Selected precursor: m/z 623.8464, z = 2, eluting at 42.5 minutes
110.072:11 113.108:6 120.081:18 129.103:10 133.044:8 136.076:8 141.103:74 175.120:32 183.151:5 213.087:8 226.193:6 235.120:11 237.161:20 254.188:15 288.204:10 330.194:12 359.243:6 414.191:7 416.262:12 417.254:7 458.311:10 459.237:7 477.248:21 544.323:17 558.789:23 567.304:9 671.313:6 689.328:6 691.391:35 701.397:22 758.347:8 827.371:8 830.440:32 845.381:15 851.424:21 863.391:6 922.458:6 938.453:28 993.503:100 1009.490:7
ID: [+27.9949]-FLKEEVNIAR
Assignment confidence: 30%
Lower-ranked matches: FLK[+27.9949]EEVNIAR [10%]
Measured neutral mass: 1245.678 Da
Assignments, taking the likeliest candidate:
110.072 11 ?
113.108 6 ?
120.081 18 imm(F)
129.103 10 ?
133.044 8 ?
136.076 8 ?
141.103 74 ?
175.120 32 y1
183.151 5 ?
213.087 8 ?
226.193 6 ?
235.120 11 ?
237.161 20 ?
254.188 15 ?
288.204 10 ?
330.194 12 ?
359.243 6 y3
414.191 7 ?
416.262 12 ?
417.254 7 b3
458.311 10 ?
459.237 7 ?
477.248 21 ?
544.323 17 ?
558.789 23 ?
567.304 9 ?
671.313 6 ?
689.328 6 ?
691.391 35 ?
701.397 22 y6
758.347 8 ?
827.371 8 ?
830.440 32 y7
845.381 15 ?
851.424 21 ?
863.391 6 ?
922.458 6 ?
938.453 28 ?
993.503 100 ?
1009.490 7 ?

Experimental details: Species listed for the study: Mus musculus and Rattus norvegicus. Cleaved with trypsin. Precursor fragmentation: HCD.